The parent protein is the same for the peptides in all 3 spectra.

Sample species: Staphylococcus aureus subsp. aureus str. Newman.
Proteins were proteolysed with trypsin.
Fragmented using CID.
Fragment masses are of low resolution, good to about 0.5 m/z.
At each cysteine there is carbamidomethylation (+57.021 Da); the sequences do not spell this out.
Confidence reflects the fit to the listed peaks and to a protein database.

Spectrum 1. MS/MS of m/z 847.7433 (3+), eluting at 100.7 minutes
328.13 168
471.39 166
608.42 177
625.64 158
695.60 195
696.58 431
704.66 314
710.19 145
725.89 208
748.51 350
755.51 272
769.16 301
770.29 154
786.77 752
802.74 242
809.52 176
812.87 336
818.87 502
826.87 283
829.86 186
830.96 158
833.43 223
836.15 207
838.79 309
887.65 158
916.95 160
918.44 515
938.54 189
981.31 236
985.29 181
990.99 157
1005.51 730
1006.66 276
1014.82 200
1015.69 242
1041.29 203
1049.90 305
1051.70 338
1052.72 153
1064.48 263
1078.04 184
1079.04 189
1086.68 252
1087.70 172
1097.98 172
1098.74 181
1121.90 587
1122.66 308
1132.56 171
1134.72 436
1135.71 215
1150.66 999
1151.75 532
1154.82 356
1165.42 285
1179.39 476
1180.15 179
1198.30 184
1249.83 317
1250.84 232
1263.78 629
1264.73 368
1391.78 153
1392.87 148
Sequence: SPDSGHEVELVKEESYFFNISK
Match probability: 99%
Close rivals: n/a
Peaks accounted for: 608.42 y(5); 755.51 y(6) +F; 918.44 y(7) +Y; 1005.51 y(8) +S; 1134.72 y(9) +E; 1263.78 y(10) +E; 1391.78 y(11) +K; 696.58 y(11)^2; 802.74 y(13)^2 +LV; 916.95 y(15)^2 +VE; 981.31 y(16)^2 +E; 1049.90 y(17)^2 +H; 1078.04 y(18)^2 +G; 1121.90 y(19)^2 +S; 748.51 y(19)^3; 1179.39 y(20)^2 +D; 786.77 y(20)^3; 818.87 y(21)^3 +P; 809.52 b(8); 938.54 b(9) +E; 1051.70 b(10) +L; 1150.66 b(11) +V; 704.66 b(13)^2 +KE; 769.16 b(14)^2 +E; 812.87 b(15)^2 +S; 1041.29 b(18)^2 +YFF; 1097.98 b(19)^2 +N; 1154.82 b(20)^2 +I; 1198.30 b(21)^2 +S; 695.60 b(13)-18^2; 1006.66 y(8) iso1; 1052.72 b(10) iso1; 1135.71 y(9) iso1; 1151.75 b(11) iso1; 1264.73 y(10) iso1; 1392.87 y(11) iso1

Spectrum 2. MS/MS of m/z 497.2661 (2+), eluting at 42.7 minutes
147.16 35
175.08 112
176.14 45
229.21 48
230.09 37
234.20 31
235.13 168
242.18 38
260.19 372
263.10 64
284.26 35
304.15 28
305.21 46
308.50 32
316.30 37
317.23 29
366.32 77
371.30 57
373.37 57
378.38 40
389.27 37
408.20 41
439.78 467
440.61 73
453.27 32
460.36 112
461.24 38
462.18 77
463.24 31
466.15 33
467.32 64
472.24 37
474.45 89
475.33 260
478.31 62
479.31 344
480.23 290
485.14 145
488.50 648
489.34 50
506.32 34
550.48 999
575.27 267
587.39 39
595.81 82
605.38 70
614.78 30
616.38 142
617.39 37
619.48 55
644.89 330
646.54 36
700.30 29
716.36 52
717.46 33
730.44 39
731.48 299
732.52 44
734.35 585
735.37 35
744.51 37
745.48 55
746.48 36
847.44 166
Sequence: DFDKVEIK
Match probability: 99%
Close rivals: n/a
Peaks accounted for: 147.16 y(1) +K; 260.19 y(2) +I; 389.27 y(3) +E; 616.38 y(5) +KV; 731.48 y(6) +D; 439.78 y(7)^2 +F; 263.10 b(2) +DF; 506.32 b(4) +DK; 605.38 b(5) +V; 734.35 b(6) +E; 847.44 b(7) +I; 242.18 y(2)-18; 371.30 y(3)-18; 587.39 b(5)-18; 716.36 b(6)-18; 235.13 a(2); 488.50 parent-18^2; 617.39 y(5) iso1; 732.52 y(6) iso1; 735.37 b(6) iso1

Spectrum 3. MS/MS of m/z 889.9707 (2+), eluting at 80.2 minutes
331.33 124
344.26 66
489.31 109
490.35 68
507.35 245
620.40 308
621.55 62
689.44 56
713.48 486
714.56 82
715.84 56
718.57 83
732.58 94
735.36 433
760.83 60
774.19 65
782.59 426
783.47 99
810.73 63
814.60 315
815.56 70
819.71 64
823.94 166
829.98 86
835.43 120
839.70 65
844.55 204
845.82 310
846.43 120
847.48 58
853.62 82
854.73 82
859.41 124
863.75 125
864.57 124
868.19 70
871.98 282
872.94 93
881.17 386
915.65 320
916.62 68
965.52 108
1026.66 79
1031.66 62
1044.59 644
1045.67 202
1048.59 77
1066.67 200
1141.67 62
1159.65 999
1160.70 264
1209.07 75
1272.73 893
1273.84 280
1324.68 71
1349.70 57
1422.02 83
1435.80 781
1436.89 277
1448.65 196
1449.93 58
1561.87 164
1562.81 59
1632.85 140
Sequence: TNKYIDETTPWVLAK
Match probability: 99%
Close rivals: n/a
Peaks accounted for: 331.33 y(3) +LAK; 713.48 y(6) +PWV; 814.60 y(7) +T; 915.65 y(8) +T; 1044.59 y(9) +E; 1159.65 y(10) +D; 1272.73 y(11) +I; 1435.80 y(12) +Y; 718.57 y(12)^2; 782.59 y(13)^2 +K; 839.70 y(14)^2 +N; 344.26 b(3) +TNK; 507.35 b(4) +Y; 620.40 b(5) +I; 735.36 b(6) +D; 965.52 b(8) +ET; 1066.67 b(9) +T; 1349.70 b(11) +PW; 1448.65 b(12) +V; 1561.87 b(13) +L; 1632.85 b(14) +A; 1026.66 y(9)-18; 1141.67 y(10)-18; 489.31 b(4)-18; 846.43 b(7)-18; 1048.59 b(9)-18; 881.17 parent-18^2; 621.55 b(5) iso1; 714.56 y(6) iso1; 815.56 y(7) iso1; 916.62 y(8) iso1; 1045.67 y(9) iso1; 1160.70 y(10) iso1; 1273.84 y(11) iso1; 1436.89 y(12) iso1; 1562.81 b(13) iso1

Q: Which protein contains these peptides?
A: Methionine--tRNA ligase (metG, P67578).

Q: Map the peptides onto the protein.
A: SPDSGHEVELVKEESYFFNISK (155-176), TNKYIDETTPWVLAK (431-445), DFDKVEIK (557-564).

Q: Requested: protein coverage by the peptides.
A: 7% (45 of 657 residues).